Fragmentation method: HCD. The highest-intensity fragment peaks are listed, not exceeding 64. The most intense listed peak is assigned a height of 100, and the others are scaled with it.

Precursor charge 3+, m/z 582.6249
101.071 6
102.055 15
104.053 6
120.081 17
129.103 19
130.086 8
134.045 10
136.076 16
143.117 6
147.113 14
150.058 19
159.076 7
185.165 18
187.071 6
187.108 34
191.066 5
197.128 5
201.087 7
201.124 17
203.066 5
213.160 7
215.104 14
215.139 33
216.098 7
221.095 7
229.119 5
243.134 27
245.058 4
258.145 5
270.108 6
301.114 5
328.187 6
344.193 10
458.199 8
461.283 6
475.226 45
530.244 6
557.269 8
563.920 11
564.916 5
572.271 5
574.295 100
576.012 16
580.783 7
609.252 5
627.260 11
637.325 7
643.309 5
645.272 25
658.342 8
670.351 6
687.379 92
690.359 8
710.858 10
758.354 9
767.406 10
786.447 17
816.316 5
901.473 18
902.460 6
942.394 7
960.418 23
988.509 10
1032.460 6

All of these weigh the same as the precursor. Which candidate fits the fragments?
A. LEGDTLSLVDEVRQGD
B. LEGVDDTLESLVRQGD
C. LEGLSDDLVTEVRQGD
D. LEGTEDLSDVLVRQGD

Candidate D: LEGTEDLSDVLVRQGD.

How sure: 0.99
Fragment assignments: 101.07 = Imm-Q; 102.06 = Imm-E; 134.05 = y1+; 159.08 = internal GT; 185.17 = internal VL-CO; 187.07 = internal EG; 187.11 = internal DV-CO; 191.07 = y2+; 201.12 = internal LS; 203.07 = internal SD; 213.16 = internal VL; 215.10 = internal DV; 215.14 = a2+; 229.12 = internal DL; 243.13 = b2+; 301.11 = y3-H2O+; 328.19 = internal DVL; 344.19 = y6++; 458.20 = y4-NH3+; 475.23 = y4+; 530.24 = b5+; 557.27 = y5-NH3+; 574.30 = y5+; 627.26 = b6-H2O+; 645.27 = b6+; 670.35 = y6-NH3+; 687.38 = y6+; 758.35 = b7+; 786.45 = y7+; 901.47 = y8+; 960.42 = b9+; 988.51 = y9+